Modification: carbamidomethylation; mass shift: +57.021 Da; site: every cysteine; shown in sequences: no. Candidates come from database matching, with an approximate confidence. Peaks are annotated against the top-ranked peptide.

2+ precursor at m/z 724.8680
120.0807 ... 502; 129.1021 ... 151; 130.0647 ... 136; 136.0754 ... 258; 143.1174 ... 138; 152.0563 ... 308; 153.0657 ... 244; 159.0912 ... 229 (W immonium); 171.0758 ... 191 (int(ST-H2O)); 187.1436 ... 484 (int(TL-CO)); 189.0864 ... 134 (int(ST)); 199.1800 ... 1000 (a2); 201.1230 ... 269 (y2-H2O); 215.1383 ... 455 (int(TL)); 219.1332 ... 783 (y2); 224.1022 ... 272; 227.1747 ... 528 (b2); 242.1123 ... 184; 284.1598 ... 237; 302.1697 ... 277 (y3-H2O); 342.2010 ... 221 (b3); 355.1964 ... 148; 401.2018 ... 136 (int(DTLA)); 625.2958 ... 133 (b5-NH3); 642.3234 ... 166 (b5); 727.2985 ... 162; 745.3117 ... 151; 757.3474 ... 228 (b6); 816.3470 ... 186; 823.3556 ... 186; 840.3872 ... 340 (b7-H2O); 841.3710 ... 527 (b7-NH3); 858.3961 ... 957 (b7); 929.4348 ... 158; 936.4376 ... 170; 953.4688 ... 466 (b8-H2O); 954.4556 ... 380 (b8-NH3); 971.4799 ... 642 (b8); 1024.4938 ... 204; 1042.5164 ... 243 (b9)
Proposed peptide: LLDNWDTLASTLS (prob. 0.99)
Modified residues: none
Monoisotopic mass: 1447.7195 Da
Mass error: +1.4 ppm
Intensity explained: 70%
Bond coverage: 8 of 12
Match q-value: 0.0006
Protein's organism: Bos taurus
Order not fixed by the main ion series: N4-W5, S10-T11, L12-S13

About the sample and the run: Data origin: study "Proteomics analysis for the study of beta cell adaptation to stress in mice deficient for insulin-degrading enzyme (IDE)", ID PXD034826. The sample derives from Mus musculus. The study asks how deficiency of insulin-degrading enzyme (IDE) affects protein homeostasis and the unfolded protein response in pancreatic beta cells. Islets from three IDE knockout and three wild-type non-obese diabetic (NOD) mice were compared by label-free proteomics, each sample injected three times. Sample details: strain: NOD; material: pancreatic islets. Peptides were generated by digestion with trypsin. The mass spectrometer used for acquisition was timsTOF. Multiply charged fragments may be listed at their singly charged m/z, since the data were charge-deconvoluted.